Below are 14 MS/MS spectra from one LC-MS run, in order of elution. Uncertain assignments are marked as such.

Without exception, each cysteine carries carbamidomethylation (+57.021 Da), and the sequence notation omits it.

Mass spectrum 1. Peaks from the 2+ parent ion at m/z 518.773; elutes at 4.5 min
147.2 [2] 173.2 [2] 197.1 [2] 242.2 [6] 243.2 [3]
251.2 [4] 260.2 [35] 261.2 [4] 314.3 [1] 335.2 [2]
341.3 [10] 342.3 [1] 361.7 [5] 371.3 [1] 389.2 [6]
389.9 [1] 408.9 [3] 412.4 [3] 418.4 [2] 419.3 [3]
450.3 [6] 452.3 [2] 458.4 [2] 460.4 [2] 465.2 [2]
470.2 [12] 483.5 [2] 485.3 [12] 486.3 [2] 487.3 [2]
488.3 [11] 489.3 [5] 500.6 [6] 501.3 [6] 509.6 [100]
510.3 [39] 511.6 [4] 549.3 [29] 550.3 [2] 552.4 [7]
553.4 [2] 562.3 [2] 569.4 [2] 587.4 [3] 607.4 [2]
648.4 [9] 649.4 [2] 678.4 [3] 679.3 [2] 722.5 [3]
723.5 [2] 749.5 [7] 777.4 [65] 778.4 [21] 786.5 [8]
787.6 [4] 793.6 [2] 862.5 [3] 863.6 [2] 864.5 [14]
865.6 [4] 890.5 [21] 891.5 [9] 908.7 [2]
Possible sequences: {"RQAEYELK": "70%", "something unlisted": "30%"}
Peak identities:
  147.2 y1
  242.2 y2-H2O
  260.2 y2
  341.3 y5++
  485.3 b4
  486.3 b4 13C
  509.6 p-H2O++
  552.4 y4
  553.4 y4 13C
  648.4 b5
  649.4 b5 13C
  749.5 a6
  777.4 b6
  778.4 b6 13C
  890.5 b7
  891.5 b7 13C

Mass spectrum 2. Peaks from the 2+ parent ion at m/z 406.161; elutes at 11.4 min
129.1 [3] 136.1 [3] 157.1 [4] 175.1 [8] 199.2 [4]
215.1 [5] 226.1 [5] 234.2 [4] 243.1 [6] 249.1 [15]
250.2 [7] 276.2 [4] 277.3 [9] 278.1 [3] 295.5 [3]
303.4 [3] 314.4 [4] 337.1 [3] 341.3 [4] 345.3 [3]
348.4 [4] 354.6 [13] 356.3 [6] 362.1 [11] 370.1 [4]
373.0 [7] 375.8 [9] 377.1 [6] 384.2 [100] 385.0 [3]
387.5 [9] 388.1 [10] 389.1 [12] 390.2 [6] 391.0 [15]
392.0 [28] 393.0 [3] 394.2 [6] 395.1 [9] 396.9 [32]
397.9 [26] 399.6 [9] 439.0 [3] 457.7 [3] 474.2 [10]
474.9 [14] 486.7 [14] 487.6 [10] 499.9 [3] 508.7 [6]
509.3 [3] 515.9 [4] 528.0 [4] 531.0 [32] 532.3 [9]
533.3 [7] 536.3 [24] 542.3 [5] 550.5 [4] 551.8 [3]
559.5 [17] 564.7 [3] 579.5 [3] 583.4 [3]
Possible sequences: none found

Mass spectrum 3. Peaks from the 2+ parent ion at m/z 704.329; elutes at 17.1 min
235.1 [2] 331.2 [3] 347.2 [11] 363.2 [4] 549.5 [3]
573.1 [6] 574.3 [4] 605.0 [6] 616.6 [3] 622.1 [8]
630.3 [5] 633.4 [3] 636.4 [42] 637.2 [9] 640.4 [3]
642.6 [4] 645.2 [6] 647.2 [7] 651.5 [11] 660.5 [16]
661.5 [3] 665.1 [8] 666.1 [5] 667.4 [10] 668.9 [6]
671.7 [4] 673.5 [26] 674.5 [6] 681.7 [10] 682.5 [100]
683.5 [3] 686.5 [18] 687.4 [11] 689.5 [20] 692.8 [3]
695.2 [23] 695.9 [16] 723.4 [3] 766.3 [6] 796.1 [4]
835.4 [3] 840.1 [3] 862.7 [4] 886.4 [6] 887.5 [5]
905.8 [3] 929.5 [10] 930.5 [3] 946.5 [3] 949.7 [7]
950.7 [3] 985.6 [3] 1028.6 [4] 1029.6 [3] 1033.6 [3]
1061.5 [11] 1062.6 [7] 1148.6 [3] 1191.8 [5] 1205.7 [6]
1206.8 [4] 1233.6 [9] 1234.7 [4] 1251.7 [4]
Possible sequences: none found

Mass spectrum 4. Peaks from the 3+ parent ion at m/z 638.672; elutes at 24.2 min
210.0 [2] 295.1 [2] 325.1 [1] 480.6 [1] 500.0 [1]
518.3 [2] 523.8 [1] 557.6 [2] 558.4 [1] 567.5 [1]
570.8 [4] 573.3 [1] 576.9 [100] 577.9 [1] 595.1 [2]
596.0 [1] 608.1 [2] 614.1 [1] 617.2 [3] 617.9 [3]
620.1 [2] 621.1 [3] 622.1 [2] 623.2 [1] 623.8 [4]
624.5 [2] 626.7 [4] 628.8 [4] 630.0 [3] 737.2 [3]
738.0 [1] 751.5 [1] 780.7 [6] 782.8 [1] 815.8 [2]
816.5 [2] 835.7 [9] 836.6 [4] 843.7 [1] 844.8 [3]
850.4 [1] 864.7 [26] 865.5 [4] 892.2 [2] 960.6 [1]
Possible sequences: {"GEPASHLVYTEIVTNKR": "90%"}
Monoisotopic mass: 1913.0007 Da | Stretches of unproven order: G1-E2, P3-A4, H6-Y9, T10-I12, T14-R17
Peak identities:
  518.3 y4
  576.9 y15+++
  617.2 y5
  737.2 y12++
  780.7 y13++
  864.7 y15++
  960.6 y8

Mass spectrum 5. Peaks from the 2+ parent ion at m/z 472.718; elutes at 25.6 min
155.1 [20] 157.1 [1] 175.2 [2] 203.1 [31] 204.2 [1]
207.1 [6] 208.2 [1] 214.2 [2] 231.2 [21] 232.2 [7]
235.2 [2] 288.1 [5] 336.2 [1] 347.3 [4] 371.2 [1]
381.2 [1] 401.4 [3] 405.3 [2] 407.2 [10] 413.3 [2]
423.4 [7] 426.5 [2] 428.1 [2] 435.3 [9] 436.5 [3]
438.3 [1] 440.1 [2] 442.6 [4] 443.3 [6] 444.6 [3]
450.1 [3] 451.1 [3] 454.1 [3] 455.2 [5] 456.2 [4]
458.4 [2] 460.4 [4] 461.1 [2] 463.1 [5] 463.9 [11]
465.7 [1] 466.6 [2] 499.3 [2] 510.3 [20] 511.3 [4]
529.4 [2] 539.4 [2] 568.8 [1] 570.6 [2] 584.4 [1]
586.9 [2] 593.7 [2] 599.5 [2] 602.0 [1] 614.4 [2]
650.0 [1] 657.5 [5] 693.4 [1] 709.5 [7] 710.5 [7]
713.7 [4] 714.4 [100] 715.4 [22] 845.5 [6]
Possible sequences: no peptide assigned

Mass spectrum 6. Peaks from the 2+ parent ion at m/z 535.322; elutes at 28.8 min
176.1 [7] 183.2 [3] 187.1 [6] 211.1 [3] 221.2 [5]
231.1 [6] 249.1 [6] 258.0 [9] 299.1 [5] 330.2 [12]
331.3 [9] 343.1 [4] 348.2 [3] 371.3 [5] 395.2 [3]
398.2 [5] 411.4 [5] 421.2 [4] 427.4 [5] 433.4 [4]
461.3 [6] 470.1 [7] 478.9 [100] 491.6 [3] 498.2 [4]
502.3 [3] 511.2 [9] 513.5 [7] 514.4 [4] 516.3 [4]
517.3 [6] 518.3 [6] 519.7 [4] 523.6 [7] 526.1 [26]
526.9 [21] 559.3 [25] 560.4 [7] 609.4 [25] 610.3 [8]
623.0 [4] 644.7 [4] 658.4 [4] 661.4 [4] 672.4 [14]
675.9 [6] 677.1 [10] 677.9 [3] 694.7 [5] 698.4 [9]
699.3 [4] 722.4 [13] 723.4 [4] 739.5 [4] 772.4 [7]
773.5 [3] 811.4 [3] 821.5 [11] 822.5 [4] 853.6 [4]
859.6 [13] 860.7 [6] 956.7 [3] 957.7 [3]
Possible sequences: not identified

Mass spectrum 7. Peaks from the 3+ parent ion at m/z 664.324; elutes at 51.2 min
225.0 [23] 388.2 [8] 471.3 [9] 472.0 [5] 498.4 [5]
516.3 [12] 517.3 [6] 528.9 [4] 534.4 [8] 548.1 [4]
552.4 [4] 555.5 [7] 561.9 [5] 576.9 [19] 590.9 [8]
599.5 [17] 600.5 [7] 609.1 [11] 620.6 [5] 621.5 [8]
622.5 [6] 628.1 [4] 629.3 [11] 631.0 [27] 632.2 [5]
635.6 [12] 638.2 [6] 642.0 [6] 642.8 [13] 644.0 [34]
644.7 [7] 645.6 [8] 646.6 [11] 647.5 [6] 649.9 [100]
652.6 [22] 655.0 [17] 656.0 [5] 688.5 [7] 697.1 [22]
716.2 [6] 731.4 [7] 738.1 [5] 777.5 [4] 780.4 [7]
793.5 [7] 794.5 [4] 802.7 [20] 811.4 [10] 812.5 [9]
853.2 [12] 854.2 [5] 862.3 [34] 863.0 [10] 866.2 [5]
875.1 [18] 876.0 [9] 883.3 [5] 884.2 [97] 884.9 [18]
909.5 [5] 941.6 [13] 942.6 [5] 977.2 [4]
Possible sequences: no reliable match

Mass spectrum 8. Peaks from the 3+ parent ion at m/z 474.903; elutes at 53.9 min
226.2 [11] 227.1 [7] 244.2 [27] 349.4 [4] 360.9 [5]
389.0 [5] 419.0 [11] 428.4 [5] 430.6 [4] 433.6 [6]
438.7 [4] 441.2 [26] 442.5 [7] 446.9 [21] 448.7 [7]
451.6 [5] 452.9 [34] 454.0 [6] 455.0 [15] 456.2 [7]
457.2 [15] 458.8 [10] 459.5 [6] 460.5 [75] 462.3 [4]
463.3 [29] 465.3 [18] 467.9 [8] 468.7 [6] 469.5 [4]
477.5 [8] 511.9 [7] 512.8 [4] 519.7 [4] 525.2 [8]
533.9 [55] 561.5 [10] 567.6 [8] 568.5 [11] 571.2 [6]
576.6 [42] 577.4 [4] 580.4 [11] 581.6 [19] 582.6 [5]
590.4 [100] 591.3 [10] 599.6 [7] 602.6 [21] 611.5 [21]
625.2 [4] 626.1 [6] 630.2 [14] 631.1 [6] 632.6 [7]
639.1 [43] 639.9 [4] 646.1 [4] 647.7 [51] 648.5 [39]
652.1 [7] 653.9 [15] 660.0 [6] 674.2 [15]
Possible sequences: no confident match

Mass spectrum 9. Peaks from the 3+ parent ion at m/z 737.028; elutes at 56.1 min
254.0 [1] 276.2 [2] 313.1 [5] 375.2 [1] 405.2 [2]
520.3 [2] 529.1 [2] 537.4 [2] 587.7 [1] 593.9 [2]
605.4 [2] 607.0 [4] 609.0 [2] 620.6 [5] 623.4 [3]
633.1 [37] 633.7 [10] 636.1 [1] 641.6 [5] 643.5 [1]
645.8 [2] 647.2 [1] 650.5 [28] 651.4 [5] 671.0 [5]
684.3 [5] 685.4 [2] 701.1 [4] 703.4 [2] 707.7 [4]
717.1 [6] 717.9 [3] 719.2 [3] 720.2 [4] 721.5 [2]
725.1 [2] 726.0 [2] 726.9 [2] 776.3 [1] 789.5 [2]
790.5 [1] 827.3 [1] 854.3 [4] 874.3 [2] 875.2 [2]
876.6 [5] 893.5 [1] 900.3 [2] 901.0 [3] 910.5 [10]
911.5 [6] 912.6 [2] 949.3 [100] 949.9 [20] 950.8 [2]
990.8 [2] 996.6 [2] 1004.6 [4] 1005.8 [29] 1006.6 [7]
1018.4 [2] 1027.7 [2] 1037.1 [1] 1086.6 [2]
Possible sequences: unidentified

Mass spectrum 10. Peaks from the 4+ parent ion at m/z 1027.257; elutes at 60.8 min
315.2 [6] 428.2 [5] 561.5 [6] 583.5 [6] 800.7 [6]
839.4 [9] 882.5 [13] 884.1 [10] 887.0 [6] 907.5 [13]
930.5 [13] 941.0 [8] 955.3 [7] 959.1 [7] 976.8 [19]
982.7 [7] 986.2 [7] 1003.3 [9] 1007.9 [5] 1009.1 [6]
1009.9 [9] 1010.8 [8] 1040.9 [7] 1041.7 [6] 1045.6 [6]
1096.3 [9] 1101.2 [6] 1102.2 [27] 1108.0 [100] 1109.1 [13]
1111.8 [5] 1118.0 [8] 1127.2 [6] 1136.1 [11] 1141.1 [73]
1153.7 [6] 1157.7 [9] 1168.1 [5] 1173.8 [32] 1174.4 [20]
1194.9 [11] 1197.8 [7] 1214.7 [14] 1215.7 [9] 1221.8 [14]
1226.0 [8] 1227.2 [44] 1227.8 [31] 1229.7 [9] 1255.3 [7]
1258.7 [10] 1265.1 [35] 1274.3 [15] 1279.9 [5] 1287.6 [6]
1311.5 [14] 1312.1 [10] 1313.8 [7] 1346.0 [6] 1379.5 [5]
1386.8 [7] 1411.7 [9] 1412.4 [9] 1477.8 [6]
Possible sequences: {"GEQLCVVPESHILHGEIADSVLQHATAGGNFTSYAELR": "90%"}
Monoisotopic mass: 4104.9963 Da | Stretches of unproven order: G1-Q3, P8-I12, E16-V21, L22-H24, G29-F31, T32-L37
Peak identities:
  315.2 b3
  428.2 b4
  800.7 b14++
  839.4 y7
  882.5 y25+++
  884.1 b24+++
  907.5 b25+++
  1108.0 y31+++
  1127.2 b21-H2O++
  1136.1 b21++
  1157.7 y10
  1173.8 y33+++
  1214.7 y11
  1215.7 y11 13C
  1226.0 y23++
  1227.2 y34+++
  1265.1 y35+++
  1311.5 b37+++
  1313.8 y25-H2O++
  1379.5 y26++
  1386.8 y13
  1411.7 b26++

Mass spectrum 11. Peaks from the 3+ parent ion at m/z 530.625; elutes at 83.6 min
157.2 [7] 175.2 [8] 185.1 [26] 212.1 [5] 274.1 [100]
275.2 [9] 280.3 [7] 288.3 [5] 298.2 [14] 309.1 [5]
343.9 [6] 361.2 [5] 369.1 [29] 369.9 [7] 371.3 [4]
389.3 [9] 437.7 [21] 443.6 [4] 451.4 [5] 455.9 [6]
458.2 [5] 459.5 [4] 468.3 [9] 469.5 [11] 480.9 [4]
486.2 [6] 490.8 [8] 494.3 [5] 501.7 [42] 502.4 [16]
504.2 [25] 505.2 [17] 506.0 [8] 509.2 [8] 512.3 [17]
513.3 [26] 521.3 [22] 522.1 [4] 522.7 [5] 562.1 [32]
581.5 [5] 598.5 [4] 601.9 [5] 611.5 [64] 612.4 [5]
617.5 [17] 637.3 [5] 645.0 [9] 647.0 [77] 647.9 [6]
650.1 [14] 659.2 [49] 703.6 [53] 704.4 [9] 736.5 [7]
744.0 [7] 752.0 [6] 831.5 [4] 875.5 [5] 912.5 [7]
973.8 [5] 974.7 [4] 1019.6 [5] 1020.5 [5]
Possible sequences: no reliable match

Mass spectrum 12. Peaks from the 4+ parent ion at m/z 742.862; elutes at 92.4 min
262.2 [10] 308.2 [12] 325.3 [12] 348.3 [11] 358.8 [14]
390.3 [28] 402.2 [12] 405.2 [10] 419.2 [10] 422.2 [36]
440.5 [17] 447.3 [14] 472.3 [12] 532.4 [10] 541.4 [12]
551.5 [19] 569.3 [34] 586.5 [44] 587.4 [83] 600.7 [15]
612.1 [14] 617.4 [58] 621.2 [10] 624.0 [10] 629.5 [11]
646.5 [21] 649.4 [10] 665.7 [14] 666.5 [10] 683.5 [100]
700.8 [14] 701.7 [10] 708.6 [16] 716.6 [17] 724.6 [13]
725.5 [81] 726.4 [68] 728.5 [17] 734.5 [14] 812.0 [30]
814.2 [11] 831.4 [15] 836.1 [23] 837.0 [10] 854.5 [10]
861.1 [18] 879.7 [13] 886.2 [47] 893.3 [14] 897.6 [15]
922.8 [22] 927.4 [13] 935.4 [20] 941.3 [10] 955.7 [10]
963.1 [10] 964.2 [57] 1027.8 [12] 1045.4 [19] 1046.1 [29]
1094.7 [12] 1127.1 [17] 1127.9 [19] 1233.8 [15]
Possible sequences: unidentified

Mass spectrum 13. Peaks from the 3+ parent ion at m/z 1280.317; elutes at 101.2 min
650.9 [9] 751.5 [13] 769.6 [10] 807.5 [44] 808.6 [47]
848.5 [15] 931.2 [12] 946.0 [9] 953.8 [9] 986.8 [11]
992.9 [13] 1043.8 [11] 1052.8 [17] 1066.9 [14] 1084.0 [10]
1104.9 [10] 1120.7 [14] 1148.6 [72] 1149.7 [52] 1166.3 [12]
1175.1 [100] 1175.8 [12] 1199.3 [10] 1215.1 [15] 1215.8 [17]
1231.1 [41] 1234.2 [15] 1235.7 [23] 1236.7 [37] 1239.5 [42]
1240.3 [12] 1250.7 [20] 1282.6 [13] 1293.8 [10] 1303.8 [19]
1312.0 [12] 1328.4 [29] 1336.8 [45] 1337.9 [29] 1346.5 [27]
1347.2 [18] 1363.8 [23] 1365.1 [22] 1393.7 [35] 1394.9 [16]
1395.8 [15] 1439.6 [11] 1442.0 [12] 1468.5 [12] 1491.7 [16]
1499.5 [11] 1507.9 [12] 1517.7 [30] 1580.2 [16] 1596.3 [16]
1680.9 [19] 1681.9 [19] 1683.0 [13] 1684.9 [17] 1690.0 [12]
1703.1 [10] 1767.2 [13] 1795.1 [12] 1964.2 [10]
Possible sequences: {"VNETSTSMLSSLLKPLTGWLTWGTSPDEPSTFTVR": "90%"}
Monoisotopic mass: 3837.9135 Da | Stretches of unproven order: V1-L12, P15-L20, T21-W22, P26-E28, P29-R35
Peak identities:
  807.5 y7
  1148.6 y10
  1149.7 y10 13C
  1175.1 y21++
  1235.7 y11
  1250.7 b12
  1293.8 b24-H2O++
  1336.8 y12
  1337.9 y12 13C
  1346.5 b25++
  1363.8 b13
  1393.7 y13
  1507.9 b28-H2O++
  1680.9 y15
  1681.9 y15 13C
  1684.9 b16-NH3

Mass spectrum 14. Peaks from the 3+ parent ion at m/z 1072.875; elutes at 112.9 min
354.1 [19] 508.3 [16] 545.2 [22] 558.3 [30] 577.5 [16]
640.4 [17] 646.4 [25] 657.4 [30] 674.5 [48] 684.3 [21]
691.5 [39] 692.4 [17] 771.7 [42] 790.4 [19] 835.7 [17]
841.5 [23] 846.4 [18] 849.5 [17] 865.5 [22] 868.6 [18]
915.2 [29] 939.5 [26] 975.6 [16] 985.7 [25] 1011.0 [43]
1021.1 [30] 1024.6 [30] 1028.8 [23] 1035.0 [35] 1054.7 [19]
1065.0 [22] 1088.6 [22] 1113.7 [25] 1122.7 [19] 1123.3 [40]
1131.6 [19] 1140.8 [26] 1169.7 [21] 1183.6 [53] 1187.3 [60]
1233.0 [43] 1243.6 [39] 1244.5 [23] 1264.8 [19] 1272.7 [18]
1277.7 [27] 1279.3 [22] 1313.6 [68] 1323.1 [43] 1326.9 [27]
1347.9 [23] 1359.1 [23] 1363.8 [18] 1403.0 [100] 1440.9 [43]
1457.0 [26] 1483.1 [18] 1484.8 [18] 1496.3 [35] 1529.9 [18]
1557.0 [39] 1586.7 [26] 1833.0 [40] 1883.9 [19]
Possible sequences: none found

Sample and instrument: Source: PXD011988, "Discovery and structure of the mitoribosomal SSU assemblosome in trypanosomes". The origin of the sample is Trypanosoma brucei brucei TREU927. Affinity-purified small subunit assembly intermediate of the Trypanosoma brucei mitochondrial ribosome was analysed by LC-MS/MS to inventory mitoribosomal proteins and maturation factors. The inventory supported a cryo-EM structure. No comparison groups are designed. Reduction (TCEP), alkylation (iodoacetamide), Lys-C and trypsin digestion, Sep-Pak tC18 cleanup; LC-MS/MS on LTQ Orbitrap Elite, 120,000 resolution MS1, ion trap fragmentation. Recorded for this sample: strain: TREU927; material: affinity-purified mitoribosomal small subunit assembly intermediate. The peptides result from digestion with trypsin. MS used: LTQ Orbitrap Elite. Fragments were measured at unit resolution, so match them within 0.5 m/z.